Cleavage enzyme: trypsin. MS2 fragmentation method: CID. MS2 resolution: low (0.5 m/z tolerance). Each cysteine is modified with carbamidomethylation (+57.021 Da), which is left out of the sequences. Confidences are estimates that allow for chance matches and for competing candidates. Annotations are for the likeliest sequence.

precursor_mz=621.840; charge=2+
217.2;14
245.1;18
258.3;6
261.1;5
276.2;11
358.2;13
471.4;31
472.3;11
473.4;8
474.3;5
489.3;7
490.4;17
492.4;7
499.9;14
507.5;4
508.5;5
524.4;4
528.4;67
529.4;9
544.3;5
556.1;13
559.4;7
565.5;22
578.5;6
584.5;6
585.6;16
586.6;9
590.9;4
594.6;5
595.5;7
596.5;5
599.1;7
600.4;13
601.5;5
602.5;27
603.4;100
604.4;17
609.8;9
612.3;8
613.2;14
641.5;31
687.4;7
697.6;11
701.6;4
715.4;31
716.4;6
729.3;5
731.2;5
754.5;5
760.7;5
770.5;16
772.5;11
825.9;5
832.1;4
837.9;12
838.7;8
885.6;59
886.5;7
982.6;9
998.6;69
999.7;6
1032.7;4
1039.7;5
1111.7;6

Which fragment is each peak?
a2: 217.2
b2: 245.1
y3: 261.1
b3: 358.2
y5: 471.4
y5 isotope: 472.3
y10²⁺: 499.9
y6: 528.4
y6 isotope: 529.4
b5-H2O: 584.5
b5: 602.5
prec-H2O²⁺: 613.2
y7: 641.5
b6: 715.4
b6 isotope: 716.4
b7-H2O: 754.5
y8: 770.5
b7: 772.5
y9: 885.6
y9 isotope: 886.5
b9: 982.6
y10: 998.6
y10 isotope: 999.7
b10: 1039.7
y11: 1111.7

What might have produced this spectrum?
MLIDEIGPLGGK
Confidence: 99%

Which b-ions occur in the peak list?
b2, b3, b5, b6, b7, b9 and b10.

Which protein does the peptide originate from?
Argininosuccinate lyase (argH, O34858), residues 91 to 102.

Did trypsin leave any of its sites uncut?
Missed cleavages: none.